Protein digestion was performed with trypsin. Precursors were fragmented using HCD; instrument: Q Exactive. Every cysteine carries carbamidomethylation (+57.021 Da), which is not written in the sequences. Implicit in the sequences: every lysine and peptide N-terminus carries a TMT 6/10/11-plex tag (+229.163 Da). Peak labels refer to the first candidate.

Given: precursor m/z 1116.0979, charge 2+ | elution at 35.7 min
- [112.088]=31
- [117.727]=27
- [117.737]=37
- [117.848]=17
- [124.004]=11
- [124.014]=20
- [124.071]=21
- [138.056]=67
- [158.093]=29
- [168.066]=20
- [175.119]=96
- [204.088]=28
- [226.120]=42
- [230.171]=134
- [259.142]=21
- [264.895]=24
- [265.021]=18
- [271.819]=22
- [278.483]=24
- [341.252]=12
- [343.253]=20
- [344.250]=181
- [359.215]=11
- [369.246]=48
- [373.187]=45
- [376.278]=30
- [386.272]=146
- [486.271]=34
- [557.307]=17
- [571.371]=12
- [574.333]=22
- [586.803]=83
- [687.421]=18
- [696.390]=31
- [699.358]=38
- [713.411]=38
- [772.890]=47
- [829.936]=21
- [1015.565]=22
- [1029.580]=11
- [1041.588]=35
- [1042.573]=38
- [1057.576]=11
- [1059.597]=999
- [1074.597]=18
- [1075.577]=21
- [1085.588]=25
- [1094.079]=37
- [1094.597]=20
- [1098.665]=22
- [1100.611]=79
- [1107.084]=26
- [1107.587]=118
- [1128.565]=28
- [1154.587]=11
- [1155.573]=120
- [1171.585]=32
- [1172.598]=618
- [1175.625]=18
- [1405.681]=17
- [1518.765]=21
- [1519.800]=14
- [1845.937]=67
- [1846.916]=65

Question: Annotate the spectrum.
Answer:
y1 +R	175.119
y6	574.333
y7 +I	687.421
y10 +PQF	1059.597
y13 +CAD	1405.681
y14 +I	1518.765
y17 +PTE	1845.937
b1 +R	386.272
b4 +PTE	713.411
b7 +ICA	1057.576
b8 +D	1172.598
b10²⁺ +PQ	699.358
b11²⁺ +F	772.890
y1-NH3	158.093
y2-NH3	259.142
y6-NH3	557.307
y10-H2O	1041.588
y10-NH3	1042.573
b4-NH3	696.390
b8-H2O	1154.587
b8-NH3	1155.573
a7	1029.580
precursor-H2O²⁺	1107.084
precursor-NH3²⁺	1107.587
internal-PQ	226.120
internal-PQF	373.187
internal-PQFI	486.271
immonium R-NH3	112.088
intact tag	230.171

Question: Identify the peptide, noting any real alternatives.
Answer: RPTEICADPQFIIGGATR (prob. 0.99)

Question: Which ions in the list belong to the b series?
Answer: b1, b4, b7, b8, b10 and b11.